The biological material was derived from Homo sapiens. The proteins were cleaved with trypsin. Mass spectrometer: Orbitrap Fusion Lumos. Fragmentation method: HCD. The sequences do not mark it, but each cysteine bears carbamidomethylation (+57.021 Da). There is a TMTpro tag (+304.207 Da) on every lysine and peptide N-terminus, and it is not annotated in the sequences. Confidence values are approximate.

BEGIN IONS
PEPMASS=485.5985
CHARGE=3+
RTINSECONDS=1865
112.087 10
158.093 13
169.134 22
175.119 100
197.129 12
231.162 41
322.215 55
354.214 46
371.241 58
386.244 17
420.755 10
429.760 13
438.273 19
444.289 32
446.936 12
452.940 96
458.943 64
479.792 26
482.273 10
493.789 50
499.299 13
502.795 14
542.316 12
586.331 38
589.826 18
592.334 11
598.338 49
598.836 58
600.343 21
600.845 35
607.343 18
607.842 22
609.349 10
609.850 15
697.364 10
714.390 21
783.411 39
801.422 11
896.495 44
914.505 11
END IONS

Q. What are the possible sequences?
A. RIS(ph)QSQPVR
Probability correct: 0.99

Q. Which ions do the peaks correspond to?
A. {"immonium R-17": 112.087, "y1-17": 158.093, "PV-28 internal": 169.134, "y1": 175.119, "PV internal": 197.129, "b1(2+)": 231.162, "b3-98(2+)": 322.215, "y3-17": 354.214, "y3": 371.241, "b4-98(2+)": 386.244, "b5-98(2+)": 429.760, "precursor-98(3+)": 452.940, "y4-17": 482.273, "b6-98(2+)": 493.789, "y4": 499.299, "b7-98(2+)": 542.316, "y5": 586.331, "y6-17": 697.364, "y6": 714.390, "y7-98": 783.411, "y8-98": 896.495}

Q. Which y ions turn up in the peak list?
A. y1, y3, y4, y5 and y6.

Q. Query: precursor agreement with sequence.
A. +0.7 ppm, based on a calculated m/z of 485.5982.

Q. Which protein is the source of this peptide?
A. E3 ubiquitin-protein ligase UBR5 (UBR5, O95071), residues 1547 to 1555.